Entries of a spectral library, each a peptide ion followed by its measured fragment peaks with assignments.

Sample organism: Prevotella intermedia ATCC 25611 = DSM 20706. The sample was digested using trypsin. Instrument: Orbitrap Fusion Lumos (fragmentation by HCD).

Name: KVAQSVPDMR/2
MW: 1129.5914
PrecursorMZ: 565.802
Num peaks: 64
84.080 14 imm. K-NH3
86.096 2
100.380 1
101.107 5 a1
110.071 2
120.081 2
129.102 61
136.075 1
147.112 2
155.118 4
157.097 2
171.112 2 int VA
175.119 7 y1
178.239 2
183.149 10
185.165 2
200.103 3 int AQ
200.176 3 a2
210.160 5 b2-H2O
211.144 4 b2-NH3
228.171 8 b2
266.150 2
269.124 2 int AQS-H2O
271.213 2 a3
281.197 2 b3-H2O
283.178 1
287.135 1 int AQS
288.203 3
289.134 2 y2-NH3
299.208 5 b3
306.159 100 y2
308.156 2
322.187 5
339.202 2
365.219 2
368.193 5
382.245 2
386.204 4 int VAQS
410.241 2 b4-NH3
427.267 1 b4
501.213 6 y4-NH3
514.300 2 b5
518.239 21 y4
532.284 3
556.795 2 prec-H2O++
557.291 7 prec-NH3++
578.330 2
585.372 3 a6
587.302 1
595.356 2 b6-H2O
596.352 1
613.368 9 b6
617.308 7 y5
704.340 27 y6
808.428 2 b8-NH3
814.386 3 y7-H2O
815.374 5 y7-NH3
825.447 26 b8
832.399 17 y7
868.403 3
886.411 3 y8-NH3
903.436 82 y8
1002.505 26 y9
1012.485 3
Confidence: very strong, 99%

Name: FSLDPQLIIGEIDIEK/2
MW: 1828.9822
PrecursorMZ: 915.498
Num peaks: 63
104.104 9
111.866 10
120.081 48 imm. F
129.103 16 y1-H2O
130.866 10
131.771 10
136.061 11
143.295 9
147.113 18 y1
148.921 97
148.929 28
156.328 12
161.830 13
177.194 13
178.237 37
178.247 71
178.260 12
201.123 16 int SL
207.113 44 a2
213.160 25
216.456 14
226.119 79 int PQ
229.119 16 int LD
233.645 13
235.108 69 b2
250.257 13
258.145 20 y2-H2O
264.986 13
268.166 23
276.155 24 y2
279.916 13
303.378 13
316.150 35 int SLD
330.181 39 b3-H2O
339.203 83 int PQL
347.998 14
413.240 14 int IIGE
415.183 15 int GEID
424.292 23
443.008 15
452.286 49 int PQLI
463.220 24 b4
504.266 24 y4
528.269 22
543.530 15
567.315 29
616.492 17
617.350 25 y5
641.350 19
684.394 31 y12++
801.390 38
803.414 100 y7
911.308 19
969.036 24
1008.206 14
1029.583 89 y9
1129.138 16
1142.670 59 y10
1270.729 27 y11
1367.775 100 y12
1482.804 29 y13
1513.797 20
1599.750 18
Confidence: very strong, 99%

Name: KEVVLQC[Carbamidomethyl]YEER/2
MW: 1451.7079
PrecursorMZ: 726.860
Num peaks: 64
101.107 6 a1
129.102 49
136.075 5 imm. Y
147.113 8
155.118 4
171.149 3 int VV-CO
175.119 15 y1
178.240 5
183.113 4
183.149 12
187.107 4
188.103 3
197.165 3
199.144 5 int VV
222.123 7
229.118 7 int EV
235.145 5
240.134 30 b2-H2O
241.118 9 b2-NH3
258.145 17 b2
291.165 4
304.162 16 y2
312.155 6
328.186 4 int EVV
329.218 6 a3
339.202 11 b3-H2O
340.187 9 b3-NH3
357.213 26 b3
371.227 3
428.287 12 a4
438.272 6 b4-H2O
450.247 4
456.282 17 b4
470.298 5
541.370 5 a5
569.365 5 b5
596.268 8 y4
610.281 6
662.325 7
697.424 6 b6
717.350 3
717.853 4 prec-H2O++
718.348 10 prec-NH3++
733.362 4
756.298 29 y5
795.361 8
866.347 5 y6-H2O
867.330 10 y6-NH3
884.356 53 y6
894.436 5
933.440 4
997.440 100 y7
1008.473 5
1062.489 4
1063.485 5
1096.508 75 y8
1123.502 3
1178.544 3 y9-NH3
1195.576 70 y9
1238.523 4
1306.609 4 y10-H2O
1307.602 5 y10-NH3
1324.618 51 y10
1334.596 5
Confidence: very strong, 99%

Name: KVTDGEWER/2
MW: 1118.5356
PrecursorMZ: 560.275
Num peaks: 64
84.080 26 imm. K-NH3
110.071 15
120.081 31
129.102 100
130.086 8
133.043 8
147.113 17
166.061 11
175.119 20 y1
178.241 9
183.149 12
186.124 8
191.118 9
202.082 10
204.134 30
221.103 43
228.171 12 b2
239.114 10
249.098 100
250.082 14
259.092 11
267.109 77
321.156 8
351.203 24
362.183 17
380.193 23
387.190 9
431.238 8
434.240 11
464.238 21
476.226 8
489.234 10
496.237 29
498.238 10
504.260 9
511.243 11
512.294 12
519.754 25
528.760 14
543.245 8
551.275 34 prec-H2O++
551.756 29 prec-NH3++
552.256 29 prec-NH3++ isotope
605.268 13
627.281 10
632.302 10
633.303 20
670.316 9
672.324 23
676.306 23 y5
677.321 33
741.326 41
752.300 10
761.397 11
762.399 16
773.373 37
790.410 49
791.332 10 y6
815.473 8
854.408 54
861.468 9
892.380 76 y7
976.521 8
991.449 27 y8
Confidence: very strong, 99%

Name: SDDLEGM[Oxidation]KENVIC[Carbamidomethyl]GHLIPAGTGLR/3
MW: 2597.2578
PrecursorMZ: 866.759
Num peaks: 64
110.071 13 imm. H
129.102 7
167.092 6
175.118 7 y1
178.244 10
201.123 4 int DL-CO
203.066 4 b2
229.118 3 int DL
251.151 3 int HL
308.171 3 int GHL
318.093 27 b3
343.161 4 int ENV
355.117 4 int C[Carbamidomethyl]GH
403.182 6 a4
431.177 6 b4
468.204 4 int IC[Carbamidomethyl]GH
503.293 3 y5
514.217 3
517.811 3 y10++
546.318 2 y11++
568.234 3 b10++
581.286 3
626.336 4 y12++
654.359 3 y7-NH3
671.383 100 y7
680.692 2
683.378 4
759.410 3
762.343 3
784.468 33 y8
789.935 3
799.405 3 y22+++
805.368 5
805.868 7
819.363 7
837.370 10
845.428 17 prec-CH4SO+++
851.364 11 b15++
853.953 5 y16++
854.454 6 y16++ isotope
861.915 4
875.905 6
893.908 4
897.550 23 y9
907.909 5 b16++
918.002 7 y17++
932.455 4
964.449 3 b17++
988.033 7 y19-CH4SO++
1020.030 5 y19++
1020.532 11 y19++ isotope
1034.610 4 y10
1044.044 4
1052.547 4 y20-CH4SO++
1053.054 6 y20-CH4SO++ isotope
1084.550 4 y20++
1089.556 3
1091.633 11 y11
1135.460 4 b10
1234.522 6 b11
1251.659 15 y12
1304.682 4
1364.741 5 y13
1565.636 3
Confidence: very strong, 99%

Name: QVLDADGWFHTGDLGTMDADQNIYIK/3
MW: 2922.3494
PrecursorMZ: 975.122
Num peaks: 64
110.071 16 imm. H
129.102 11 y1-H2O
130.086 10 y1-NH3
136.076 17 imm. Y
147.113 19 y1
159.092 7 imm. W
178.243 10
182.129 29
183.113 46
200.139 100 a2
210.124 21 b2-H2O
211.108 6 b2-NH3
213.087 6
228.134 42 b2
229.118 17 int LD
249.160 8
260.197 14 y2
302.098 7 int DAD
323.208 9 b3-H2O
324.193 14 b3-NH3
341.219 8 b3
393.215 8
411.163 7 int HTGD
423.261 36 y3
438.236 13 b4-H2O
439.219 20 b4-NH3
536.346 12 y4
624.300 12 b6-H2O
648.279 7
650.390 11 y5
657.284 6
682.317 7
712.817 14 b13-H2O++
778.447 17 y6
801.332 12
839.393 7
893.474 11 y7
914.420 7
942.417 7
964.511 25 y8
971.436 6 b18-H2O++
1014.471 10 b9-H2O
1043.459 8
1045.509 11
1079.538 23 y9
1102.424 6
1128.991 7
1133.030 6 y20-NH3++
1142.031 9
1185.510 8 b22-H2O++
1210.577 13 y10
1215.509 9
1234.565 7 y22++
1241.630 17
1292.079 8 y23++
1311.618 9 y11
1348.623 9 y24++
1356.533 8
1368.650 20 y12
1425.616 14 b13-NH3
1481.730 10 y13
1504.621 6
1653.780 9 y15
1754.825 10 y16
Confidence: very strong, 99%